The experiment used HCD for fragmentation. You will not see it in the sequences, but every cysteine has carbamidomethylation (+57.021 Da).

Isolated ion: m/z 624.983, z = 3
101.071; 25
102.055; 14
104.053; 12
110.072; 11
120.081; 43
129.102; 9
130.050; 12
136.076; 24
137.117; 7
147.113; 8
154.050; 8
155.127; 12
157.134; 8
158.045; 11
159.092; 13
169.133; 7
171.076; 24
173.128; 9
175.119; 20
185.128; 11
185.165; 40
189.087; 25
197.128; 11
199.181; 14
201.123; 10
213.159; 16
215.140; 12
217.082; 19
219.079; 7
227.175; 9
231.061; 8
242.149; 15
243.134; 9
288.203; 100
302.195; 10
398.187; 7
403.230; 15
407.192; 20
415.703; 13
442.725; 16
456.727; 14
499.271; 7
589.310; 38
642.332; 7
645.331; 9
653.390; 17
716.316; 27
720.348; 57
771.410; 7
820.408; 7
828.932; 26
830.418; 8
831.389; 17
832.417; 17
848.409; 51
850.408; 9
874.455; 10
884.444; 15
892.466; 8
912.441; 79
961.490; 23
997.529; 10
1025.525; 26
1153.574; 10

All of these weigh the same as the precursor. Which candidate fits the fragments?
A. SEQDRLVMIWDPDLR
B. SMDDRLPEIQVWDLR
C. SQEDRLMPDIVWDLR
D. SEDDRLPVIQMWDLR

Option D. How many b and y ions does each candidate match? 5 for A, 5 for B, 4 for C and 16 for D.

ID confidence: confident, 99%
Peak assignments: 288.203 -> y2, 912.441 -> b8, 720.348 -> y5, 848.409 -> y6, 185.165 -> internal-VI-CO, 589.310 -> y4, 716.316 -> b6, 1025.525 -> b9, 828.932 -> y13++, 101.071 -> Q immonium, 189.087 -> a2, 961.490 -> y7, 407.192 -> b7++, 175.119 -> y1, 217.082 -> b2, 831.389 -> y6-NH3, 213.159 -> internal-VI, 403.230 -> y3, 884.444 -> y14-H2O++, 242.149 -> internal-IQ, 456.727 -> b8++, 102.055 -> E immonium, 159.092 -> W immonium, 415.703 -> y6-H2O++, 104.053 -> M immonium, 197.128 -> internal-PV, 1153.574 -> b10, 997.529 -> a9, 231.061 -> internal-DD, 398.187 -> b7-H2O++, 169.133 -> internal-PV-CO, 820.408 -> y13-NH3++, 771.410 -> y12++